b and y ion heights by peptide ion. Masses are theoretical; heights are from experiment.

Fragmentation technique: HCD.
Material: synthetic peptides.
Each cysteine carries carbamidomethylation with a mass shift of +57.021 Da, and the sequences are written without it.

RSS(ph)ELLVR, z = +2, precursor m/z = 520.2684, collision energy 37
175.119 Th / 1000 = y1
244.140 Th / 140 = b2
274.187 Th / 120 = y2
387.271 Th / 130 = y3
500.355 Th / 240 = y4
540.181 Th / 40 = b4
629.398 Th / 220 = y5
653.265 Th / 160 = b5
766.349 Th / 120 = b6
865.418 Th / 20 = b7

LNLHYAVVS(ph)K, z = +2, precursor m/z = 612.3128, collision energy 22
147.113 Th / 210 = y1
228.134 Th / 1000 = b2
314.111 Th / 610 = y2
341.218 Th / 380 = b3
413.180 Th / 130 = y3
478.277 Th / 660 = b4
498.749 Th / 300 = y8^2
583.285 Th / 250 = y5
641.341 Th / 430 = b5
712.378 Th / 360 = b6
746.348 Th / 500 = y6
811.446 Th / 720 = b7
883.407 Th / 360 = y7
910.515 Th / 610 = b8
996.491 Th / 160 = y8

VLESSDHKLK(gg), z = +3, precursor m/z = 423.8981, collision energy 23
213.160 Th / 150 = b2
261.156 Th / 30 = y1
320.200 Th / 10 = y4^2
374.240 Th / 10 = y2
421.230 Th / 30 = y6^2
464.746 Th / 150 = y7^2
502.335 Th / 10 = y3
529.267 Th / 1000 = y8^2
585.809 Th / 680 = y9^2
639.394 Th / 20 = y4
928.485 Th / 10 = y7

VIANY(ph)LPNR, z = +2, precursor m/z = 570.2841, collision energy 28
175.119 Th / 20 = y1
213.160 Th / 240 = b2
284.197 Th / 30 = b3
386.215 Th / 170 = y3
428.689 Th / 40 = y6^2
464.208 Th / 80 = y7^2
499.299 Th / 100 = y4
520.750 Th / 30 = y8^2
641.269 Th / 20 = b5
742.328 Th / 120 = y5
856.371 Th / 260 = y6
927.408 Th / 1000 = y7
1040.492 Th / 30 = y8

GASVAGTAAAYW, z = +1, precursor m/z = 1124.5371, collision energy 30
205.097 Th / 684 = y1
216.098 Th / 456 = b3
315.166 Th / 1000 = b4
368.160 Th / 562 = y2
386.203 Th / 456 = b5
443.225 Th / 684 = b6
615.310 Th / 404 = b8
686.347 Th / 597 = b9
757.384 Th / 684 = b10

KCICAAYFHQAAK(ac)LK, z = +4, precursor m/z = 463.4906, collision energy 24
147.113 Th / 40 = y1
260.197 Th / 20 = y2
281.627 Th / 170 = b4^2
289.133 Th / 10 = b2
317.146 Th / 60 = b5^2
383.213 Th / 50 = y9^3
402.217 Th / 150 = b3
406.893 Th / 10 = y10^3
419.251 Th / 470 = y7^2
430.302 Th / 20 = y3
483.915 Th / 20 = y12^3
492.785 Th / 410 = y8^2
501.340 Th / 40 = y4
562.248 Th / 170 = b4
572.377 Th / 100 = y5
574.317 Th / 1000 = y9^2
576.260 Th / 10 = b9^2
609.835 Th / 700 = y10^2
633.285 Th / 340 = b5
640.289 Th / 10 = b10^2
645.354 Th / 410 = y11^2
700.435 Th / 150 = y6
704.322 Th / 90 = b6
725.369 Th / 40 = y12^2
837.494 Th / 100 = y7

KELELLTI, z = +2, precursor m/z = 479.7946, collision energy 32
132.102 Th / 780 = y1
233.150 Th / 1000 = y2
258.145 Th / 110 = b2
346.234 Th / 20 = y3
371.229 Th / 210 = b3
414.247 Th / 50 = b7^2
500.271 Th / 210 = b4
613.356 Th / 780 = b5
726.440 Th / 580 = b6
827.487 Th / 180 = b7

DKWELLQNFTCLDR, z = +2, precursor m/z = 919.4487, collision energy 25
175.119 Th / 354 = y1
244.129 Th / 312 = b2
290.146 Th / 167 = y2
403.230 Th / 115 = y3
430.208 Th / 333 = b3
559.251 Th / 396 = b4
563.261 Th / 271 = y4
640.327 Th / 21 = y10^2
664.308 Th / 417 = y5
672.335 Th / 510 = b5
785.419 Th / 542 = b6
797.888 Th / 229 = y12^2
811.377 Th / 292 = y6
861.935 Th / 323 = y13^2
913.478 Th / 292 = b7
925.420 Th / 792 = y7
1027.521 Th / 94 = b8
1053.478 Th / 1000 = y8
1166.562 Th / 802 = y9
1174.589 Th / 104 = b9
1275.637 Th / 52 = b10
1279.646 Th / 490 = y10
1408.689 Th / 375 = y11
1435.667 Th / 21 = b11
1548.752 Th / 42 = b12
1594.768 Th / 208 = y12
1663.778 Th / 73 = b13

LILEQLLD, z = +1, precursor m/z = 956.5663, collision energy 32
227.175 Th / 973 = b2
247.129 Th / 122 = y2
340.259 Th / 595 = b3
360.213 Th / 54 = y3
469.302 Th / 446 = b4
488.271 Th / 95 = y4
597.361 Th / 1000 = b5
710.445 Th / 514 = b6
823.529 Th / 54 = b7